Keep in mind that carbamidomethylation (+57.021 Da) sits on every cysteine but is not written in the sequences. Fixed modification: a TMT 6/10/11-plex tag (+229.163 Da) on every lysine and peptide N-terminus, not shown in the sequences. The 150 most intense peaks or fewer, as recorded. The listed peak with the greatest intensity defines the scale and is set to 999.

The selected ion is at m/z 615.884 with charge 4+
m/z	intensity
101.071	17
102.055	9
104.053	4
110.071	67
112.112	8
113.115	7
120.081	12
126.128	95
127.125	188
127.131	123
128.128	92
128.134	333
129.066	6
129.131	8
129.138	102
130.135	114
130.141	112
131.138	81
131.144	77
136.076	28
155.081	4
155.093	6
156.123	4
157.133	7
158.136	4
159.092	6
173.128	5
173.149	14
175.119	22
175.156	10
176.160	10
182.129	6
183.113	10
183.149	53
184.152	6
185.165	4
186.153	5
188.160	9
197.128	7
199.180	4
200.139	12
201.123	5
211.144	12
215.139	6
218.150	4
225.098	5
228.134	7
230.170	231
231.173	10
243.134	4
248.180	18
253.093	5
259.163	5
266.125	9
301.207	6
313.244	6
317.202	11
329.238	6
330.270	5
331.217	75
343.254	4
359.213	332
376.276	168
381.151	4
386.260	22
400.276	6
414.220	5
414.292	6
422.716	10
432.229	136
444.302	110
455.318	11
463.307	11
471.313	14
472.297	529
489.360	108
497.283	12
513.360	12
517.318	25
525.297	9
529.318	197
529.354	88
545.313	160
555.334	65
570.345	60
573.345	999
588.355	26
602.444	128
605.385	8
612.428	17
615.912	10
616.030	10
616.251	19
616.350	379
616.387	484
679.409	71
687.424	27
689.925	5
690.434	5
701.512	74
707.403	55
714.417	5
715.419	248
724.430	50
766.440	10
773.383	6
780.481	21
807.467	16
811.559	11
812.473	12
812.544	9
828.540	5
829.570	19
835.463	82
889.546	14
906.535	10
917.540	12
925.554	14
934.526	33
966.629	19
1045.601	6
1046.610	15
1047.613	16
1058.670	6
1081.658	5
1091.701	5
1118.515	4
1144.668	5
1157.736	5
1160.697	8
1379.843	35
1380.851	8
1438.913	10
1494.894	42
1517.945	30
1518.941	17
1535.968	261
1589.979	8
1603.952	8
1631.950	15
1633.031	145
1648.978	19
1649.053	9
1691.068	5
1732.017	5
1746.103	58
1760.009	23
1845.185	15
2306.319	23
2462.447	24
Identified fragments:
y1 +K: 376.276
y2 +I: 489.360
y3 +L: 602.444
y4 +V: 701.512
y5 +Q: 829.570
y6 +H: 966.629
y7 +D: 1081.658
y8 +K: 1438.913
y9 +P: 1535.968
y10 +I: 1649.053
y11 +P: 1746.103
y12 +V: 1845.185
b1 +S: 317.202
b2 +D: 432.229
b3 +I: 545.313
b5 +AV: 715.419
b6 +P: 812.473
b7 +I: 925.554
b9 2+ +PK: 690.434
b10 +D: 1494.894
b11 +H: 1631.950
b12 +Q: 1760.009
y5-NH3: 812.544
y9-H2O: 1517.945
b2-H2O: 414.220
b11-H2O 2+: 807.467
a3: 517.318
a5: 687.424
a11: 1603.952
a12: 1732.017
internal DHQ: 381.151
internal PKD: 570.345
internal PKDH: 707.403
internal PIPKD: 780.481
internal PKDHQ: 835.463
internal PIPKDH: 917.540
internal PKDHQV: 934.526
imm Q: 101.071
imm H: 110.071
tag ion: 230.170
tag reporter: 126.128
tag reporter: 127.125
tag reporter: 127.131
tag reporter: 128.128
tag reporter: 128.134
tag reporter: 129.131
tag reporter: 129.138
tag reporter: 130.135
tag reporter: 130.141
tag reporter: 131.138
tag reporter: 131.144
tag ion isotope: 231.173
y9-H2O isotope: 1518.941
Leading candidate: SDIAVPIPKDHQVLIK
Estimated confidence: very strong
PTMs: only the fixed ones | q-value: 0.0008 | Protein: Quinone oxidoreductase (CRYZ, Q08257) | Protein positions: 26-41 | Taxon: Homo sapiens | Measured neutral mass: 2459.507 Da | Order not fixed by the main ion series: none

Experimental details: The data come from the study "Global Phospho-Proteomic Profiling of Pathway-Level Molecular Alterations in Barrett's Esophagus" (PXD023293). Species sampled: Homo sapiens. Recorded for this sample: material: esophageal biopsy; multiplexed: Barrett's esophagus, paired adjacent normal and non-Barrett's control biopsies. Enzyme: trypsin. Acquisition was done on Q Exactive HF-X. Multiply charged fragments may be listed at their singly charged m/z, since the data were charge-deconvoluted.